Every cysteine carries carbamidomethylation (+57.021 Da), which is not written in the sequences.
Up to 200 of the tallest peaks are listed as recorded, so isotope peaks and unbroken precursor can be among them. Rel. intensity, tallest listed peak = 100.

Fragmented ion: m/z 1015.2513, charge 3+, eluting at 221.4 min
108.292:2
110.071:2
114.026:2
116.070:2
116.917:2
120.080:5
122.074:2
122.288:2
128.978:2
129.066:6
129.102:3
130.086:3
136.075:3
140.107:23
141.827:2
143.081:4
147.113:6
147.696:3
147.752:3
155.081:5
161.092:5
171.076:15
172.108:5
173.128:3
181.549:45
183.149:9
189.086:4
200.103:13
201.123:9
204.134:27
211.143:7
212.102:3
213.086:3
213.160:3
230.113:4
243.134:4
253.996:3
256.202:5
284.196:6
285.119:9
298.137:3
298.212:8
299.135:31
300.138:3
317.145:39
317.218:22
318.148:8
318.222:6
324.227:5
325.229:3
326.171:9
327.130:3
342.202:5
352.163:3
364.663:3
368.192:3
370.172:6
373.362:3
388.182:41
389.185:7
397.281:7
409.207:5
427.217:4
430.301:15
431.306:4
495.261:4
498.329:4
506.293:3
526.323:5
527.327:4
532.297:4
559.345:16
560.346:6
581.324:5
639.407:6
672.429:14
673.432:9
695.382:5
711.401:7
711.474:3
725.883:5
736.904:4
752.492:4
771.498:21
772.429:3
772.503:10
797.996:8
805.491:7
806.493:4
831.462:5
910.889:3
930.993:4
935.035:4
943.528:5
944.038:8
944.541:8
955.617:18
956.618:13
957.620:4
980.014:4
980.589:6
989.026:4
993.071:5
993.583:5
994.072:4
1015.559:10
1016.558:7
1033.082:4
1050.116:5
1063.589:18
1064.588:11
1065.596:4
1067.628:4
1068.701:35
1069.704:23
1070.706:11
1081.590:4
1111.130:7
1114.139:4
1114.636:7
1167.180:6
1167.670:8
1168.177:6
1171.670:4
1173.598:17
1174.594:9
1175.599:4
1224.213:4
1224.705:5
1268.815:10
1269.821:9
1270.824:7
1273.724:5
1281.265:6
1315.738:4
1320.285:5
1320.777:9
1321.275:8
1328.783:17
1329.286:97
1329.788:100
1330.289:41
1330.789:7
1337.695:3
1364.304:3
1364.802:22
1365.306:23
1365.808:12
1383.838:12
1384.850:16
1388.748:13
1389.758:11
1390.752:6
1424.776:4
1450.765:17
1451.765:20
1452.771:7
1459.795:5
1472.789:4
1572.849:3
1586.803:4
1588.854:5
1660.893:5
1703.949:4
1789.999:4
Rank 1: STQAPLIIRPDSGNPLDTVLK[+56.0262]VLEILGK
Certainty: 0.90
Other candidates: none
Theoretical neutral mass: 3042.7329 Da | Precursor mass error: -0.3 ppm | Backbone bonds with an ion: 17 of 27 | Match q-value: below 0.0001 | From protein: Nicotinamide phosphoribosyltransferase (NAMPT, P43490) | Protein positions: 303-330 | Taxon: Homo sapiens | Neutral mass: 3042.732 Da | Order not shown by the fragments: S1-T2, P5-I7, I8-R9, P10-N14, P15-L16, T18-V19
Ion assignments: 147.113 y1+, 204.134 y2+, 317.218 y3+, 430.301 y4+, 559.345 y5+, 672.429 y6+, 771.498 y7+, 955.617 y8+, 1068.701 y9+, 1268.815 y11+, 1383.838 y12+, 1167.180 y21++, 1328.783 y24++, 1364.304 y25++, 189.086 b2+, 317.145 b3+, 388.182 b4+, 711.401 b7+, 980.589 b9+, 1450.765 b14+, 725.883 b14++, 1660.893 b16+, 129.102 y1-H2O+, 130.086 y1-NH3+, 171.076 b2-H2O+, 299.135 b3-H2O+, 370.172 b4-H2O+, 980.014 b19-NH3++, 161.092 a2+, 172.108 int. QA-CO, 173.128 int. TV-CO, 183.149 int. PL-CO, 200.103 int. QA, 201.123 int. TV, 211.143 int. PL, 212.102 int. NP, 213.086 int. PD, 213.160 int. VL, 230.113 int. TQ, 243.134 int. LE, 256.202 int. K[+56.0262]V-CO, 284.196 int. K[+56.0262]V, 298.212 int. LK[+56.0262], 324.227 int. PLI, 326.171 int. PLD, 342.202 int. VLE, 397.281 int. VLK[+56.0262], 427.217 int. PLDT, 498.329 int. TVLK[+56.0262], 526.323 int. K[+56.0262]VLE, 300.138 b3-H2O+ isotope, 318.148 b3+ isotope, 318.222 y3+ isotope, 389.185 b4+ isotope, 431.306 y4+ isotope, 560.346 y5+ isotope, 673.432 y6+ isotope, 772.503 y7+ isotope, 956.618 y8+ isotope, 957.620 y8+ 2nd isotope, 1069.704 y9+ isotope, 1070.706 y9+ 2nd isotope, 1269.821 y11+ isotope, 1270.824 y11+ 2nd isotope, 1384.850 y12+ isotope, 1451.765 b14+ isotope, 1452.771 b14+ 2nd isotope

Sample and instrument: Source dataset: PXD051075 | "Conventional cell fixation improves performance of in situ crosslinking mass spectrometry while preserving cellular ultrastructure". The study's record names Escherichia coli and Homo sapiens. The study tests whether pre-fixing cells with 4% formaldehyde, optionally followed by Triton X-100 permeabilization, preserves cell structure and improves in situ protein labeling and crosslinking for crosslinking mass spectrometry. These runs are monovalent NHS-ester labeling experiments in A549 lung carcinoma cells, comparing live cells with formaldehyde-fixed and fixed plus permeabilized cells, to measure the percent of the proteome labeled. Digestion protease: trypsin. Acquisition details: instrument Orbitrap Eclipse, fragmentation HCD.